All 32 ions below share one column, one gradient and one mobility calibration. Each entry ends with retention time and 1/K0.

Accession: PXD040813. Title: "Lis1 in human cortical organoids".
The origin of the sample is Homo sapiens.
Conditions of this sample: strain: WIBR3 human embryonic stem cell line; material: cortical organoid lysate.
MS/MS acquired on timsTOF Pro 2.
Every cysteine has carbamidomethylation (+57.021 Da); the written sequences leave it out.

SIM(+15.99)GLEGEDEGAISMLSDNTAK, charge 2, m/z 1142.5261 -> 1/K0 1.185, RT 61.3 min
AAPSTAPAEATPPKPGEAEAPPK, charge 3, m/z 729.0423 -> 1/K0 0.894, RT 25.4 min
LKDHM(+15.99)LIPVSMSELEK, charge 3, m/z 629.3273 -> 1/K0 0.813, RT 55.3 min
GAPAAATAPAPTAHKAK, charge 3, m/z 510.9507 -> 1/K0 0.767, RT 7.0 min
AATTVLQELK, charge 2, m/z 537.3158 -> 1/K0 0.843, RT 39.1 min
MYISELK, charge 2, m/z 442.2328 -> 1/K0 0.795, RT 32.3 min
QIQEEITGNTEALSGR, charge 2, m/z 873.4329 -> 1/K0 1.021, RT 40.6 min
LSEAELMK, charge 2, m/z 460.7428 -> 1/K0 0.796, RT 28.5 min
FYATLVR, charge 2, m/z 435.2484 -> 1/K0 0.768, RT 35.2 min
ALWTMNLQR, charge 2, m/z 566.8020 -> 1/K0 0.858, RT 52.2 min
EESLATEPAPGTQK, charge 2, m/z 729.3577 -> 1/K0 0.932, RT 20.2 min
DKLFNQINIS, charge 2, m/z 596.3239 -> 1/K0 0.896, RT 54.2 min
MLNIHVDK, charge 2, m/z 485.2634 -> 1/K0 0.809, RT 23.2 min
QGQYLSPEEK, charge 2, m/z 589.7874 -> 1/K0 0.882, RT 15.5 min
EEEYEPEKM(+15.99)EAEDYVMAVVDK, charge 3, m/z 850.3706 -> 1/K0 0.916, RT 61.9 min
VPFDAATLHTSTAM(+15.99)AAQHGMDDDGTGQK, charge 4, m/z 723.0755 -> 1/K0 0.919, RT 40.2 min
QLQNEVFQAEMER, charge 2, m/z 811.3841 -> 1/K0 0.989, RT 45.6 min
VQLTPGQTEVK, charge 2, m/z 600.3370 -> 1/K0 0.882, RT 24.6 min
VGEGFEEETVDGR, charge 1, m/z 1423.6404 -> 1/K0 1.540, RT 32.0 min
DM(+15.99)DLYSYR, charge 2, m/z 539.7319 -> 1/K0 0.847, RT 29.6 min
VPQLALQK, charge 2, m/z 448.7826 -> 1/K0 0.778, RT 28.8 min
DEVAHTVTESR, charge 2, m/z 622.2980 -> 1/K0 0.892, RT 10.0 min
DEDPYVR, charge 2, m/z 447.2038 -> 1/K0 0.791, RT 14.6 min
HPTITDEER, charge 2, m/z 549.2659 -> 1/K0 0.847, RT 8.1 min
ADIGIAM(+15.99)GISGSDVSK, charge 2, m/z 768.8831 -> 1/K0 0.973, RT 41.7 min
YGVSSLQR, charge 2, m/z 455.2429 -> 1/K0 0.764, RT 19.5 min
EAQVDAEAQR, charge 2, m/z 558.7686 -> 1/K0 0.842, RT 8.0 min
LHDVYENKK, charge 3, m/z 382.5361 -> 1/K0 0.688, RT 4.0 min
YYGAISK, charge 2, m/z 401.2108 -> 1/K0 0.764, RT 13.8 min
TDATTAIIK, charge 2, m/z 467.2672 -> 1/K0 0.786, RT 22.1 min
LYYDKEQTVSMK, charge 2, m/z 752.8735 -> 1/K0 0.981, RT 25.7 min
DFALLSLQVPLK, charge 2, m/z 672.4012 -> 1/K0 0.928, RT 84.0 min